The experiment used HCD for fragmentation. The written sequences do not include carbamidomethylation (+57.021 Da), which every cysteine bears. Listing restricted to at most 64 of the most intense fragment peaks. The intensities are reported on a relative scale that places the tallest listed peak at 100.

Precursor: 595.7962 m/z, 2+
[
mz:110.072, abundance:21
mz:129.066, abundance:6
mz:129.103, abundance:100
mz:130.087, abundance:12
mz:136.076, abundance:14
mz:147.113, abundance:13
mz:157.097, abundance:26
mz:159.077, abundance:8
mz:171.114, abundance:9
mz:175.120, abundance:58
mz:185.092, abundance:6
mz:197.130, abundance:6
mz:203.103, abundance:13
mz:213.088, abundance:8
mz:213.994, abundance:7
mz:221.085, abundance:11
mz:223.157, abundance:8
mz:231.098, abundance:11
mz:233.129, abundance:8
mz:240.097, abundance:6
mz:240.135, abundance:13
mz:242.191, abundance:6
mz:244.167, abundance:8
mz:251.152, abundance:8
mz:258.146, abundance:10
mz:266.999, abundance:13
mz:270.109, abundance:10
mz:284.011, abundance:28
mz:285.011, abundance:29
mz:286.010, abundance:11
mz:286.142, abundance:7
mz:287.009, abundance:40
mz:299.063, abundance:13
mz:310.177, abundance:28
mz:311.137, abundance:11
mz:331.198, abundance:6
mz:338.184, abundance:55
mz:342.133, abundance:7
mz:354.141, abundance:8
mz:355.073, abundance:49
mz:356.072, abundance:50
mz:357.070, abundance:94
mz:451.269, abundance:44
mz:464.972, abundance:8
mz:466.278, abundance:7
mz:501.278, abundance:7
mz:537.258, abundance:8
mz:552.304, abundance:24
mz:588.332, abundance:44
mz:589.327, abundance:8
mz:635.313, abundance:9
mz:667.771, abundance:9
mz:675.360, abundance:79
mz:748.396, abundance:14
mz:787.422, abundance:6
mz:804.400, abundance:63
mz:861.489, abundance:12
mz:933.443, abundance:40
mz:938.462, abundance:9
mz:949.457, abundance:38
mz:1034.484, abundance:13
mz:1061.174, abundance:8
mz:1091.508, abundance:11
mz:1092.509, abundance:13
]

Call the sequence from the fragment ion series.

The precursor sits at m/z 595.7962 with charge 2+, so the neutral mass is 1189.578 Da.

y series, C-terminal end first, starting from the mass of water plus a proton (19.018):
y1 175.120: +156.102 = R
y2 338.184: +163.064 = Y
y3 451.269: +113.085 = L/I
y4 588.332: +137.063 = H
y5 675.360: +87.028 = S
y6 804.400: +129.040 = E
y7 933.443: +129.043 = E
y8 1034.484: +101.041 = T
y9 1091.508: +57.024 = G
What remains between the final y ion and the whole peptide (MH+)? 99.08 = V

b series, N-terminal end first, starting from the mass of a proton (1.007):
b(n) 157.097: +156.090 = tentatively R, or G + V, order unknown
b(n) 258.146: +101.049 = T

The peptide in the match is VGTEESHIYR, at 1189.573 Da by calculation. Caveat: nothing in these steps tells L from I.

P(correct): 99%
Fragment ions:
175.12,y1
338.18,y2
451.27,y3
588.33,y4
675.36,y5
804.40,y6
933.44,y7
1034.48,y8
1091.51,y9
157.10,b2
258.15,b3
537.26,y9-H2O²⁺
240.14,b3-H2O
129.10,a2
159.08,int. GT
203.10,int. TE-CO
213.09,int. TE-H2O
223.16,int. HI-CO
231.10,int. TE
251.15,int. HI
354.14,int. ESH
110.07,immonium H
136.08,immonium Y
1092.51,y9+i